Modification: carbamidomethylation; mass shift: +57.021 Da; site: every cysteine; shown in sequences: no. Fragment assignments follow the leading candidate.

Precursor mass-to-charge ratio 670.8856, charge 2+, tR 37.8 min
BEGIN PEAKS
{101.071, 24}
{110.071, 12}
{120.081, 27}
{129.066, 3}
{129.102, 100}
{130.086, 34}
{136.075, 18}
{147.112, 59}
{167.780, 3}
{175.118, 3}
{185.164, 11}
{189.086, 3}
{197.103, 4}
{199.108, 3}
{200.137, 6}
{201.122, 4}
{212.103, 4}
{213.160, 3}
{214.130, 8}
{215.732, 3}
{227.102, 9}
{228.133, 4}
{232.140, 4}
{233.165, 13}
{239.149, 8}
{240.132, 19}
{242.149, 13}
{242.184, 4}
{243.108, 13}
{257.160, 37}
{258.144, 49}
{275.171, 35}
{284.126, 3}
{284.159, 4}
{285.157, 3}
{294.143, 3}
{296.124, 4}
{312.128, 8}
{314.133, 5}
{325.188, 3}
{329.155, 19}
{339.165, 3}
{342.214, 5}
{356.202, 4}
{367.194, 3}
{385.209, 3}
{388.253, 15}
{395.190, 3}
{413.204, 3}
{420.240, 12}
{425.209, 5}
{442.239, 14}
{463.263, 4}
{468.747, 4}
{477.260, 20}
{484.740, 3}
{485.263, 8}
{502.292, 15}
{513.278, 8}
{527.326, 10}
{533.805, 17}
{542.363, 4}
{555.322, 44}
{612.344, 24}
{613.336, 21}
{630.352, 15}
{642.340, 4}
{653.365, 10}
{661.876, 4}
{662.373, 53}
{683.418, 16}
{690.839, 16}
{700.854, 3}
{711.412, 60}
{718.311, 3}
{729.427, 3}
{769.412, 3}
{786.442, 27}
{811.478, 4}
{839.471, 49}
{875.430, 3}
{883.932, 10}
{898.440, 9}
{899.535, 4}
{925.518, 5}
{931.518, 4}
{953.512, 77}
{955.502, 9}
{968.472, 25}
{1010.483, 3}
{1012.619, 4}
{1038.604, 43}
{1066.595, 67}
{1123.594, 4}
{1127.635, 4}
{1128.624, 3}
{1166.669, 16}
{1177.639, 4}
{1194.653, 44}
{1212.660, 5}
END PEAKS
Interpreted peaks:
101.071 → immonium Q
129.102 → y1-H2O
130.086 → y1-NH3
147.112 → y1
197.103 → b2-NH3
200.137 → VQ-CO internal
214.130 → b2
228.133 → VQ internal
242.149 → LQ internal
243.108 → QN internal
257.160 → y2-H2O
258.144 → y2-NH3
275.171 → y2
312.128 → b3-NH3
329.155 → b3
385.209 → y7-NH3^2
388.253 → y3
420.240 → b8^2
425.209 → b4-NH3
442.239 → b4
468.747 → b9-NH3^2
477.260 → b9^2
485.263 → y4-NH3
502.292 → y4
527.326 → a5
533.805 → b10^2
555.322 → b5
612.344 → b6
630.352 → y5
661.876 → prec-H2O^2
662.373 → prec-NH3^2
683.418 → a7
711.412 → b7
729.427 → y6
769.412 → y7-NH3
786.442 → y7
811.478 → a8
839.471 → b8
899.535 → y8
925.518 → a9
953.512 → b9
1012.619 → y9
1038.604 → a10
1066.595 → b10
1127.635 → y10
1177.639 → b11-NH3
1194.653 → b11
Peptide call: GRDLIGVQNLQK (confidence 99%)
PTMs: none; Mass error: -0.4 ppm; Matched intensity: 75%; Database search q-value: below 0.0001; Measured neutral mass: 1339.757 Da; Residues whose order the peaks leave open: G1-R2

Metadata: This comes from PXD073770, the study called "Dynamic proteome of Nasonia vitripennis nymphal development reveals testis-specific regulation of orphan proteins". The sample comes from Nasonia vitripennis. Proteolytic enzyme: trypsin. These spectra were measured on Q Exactive HF.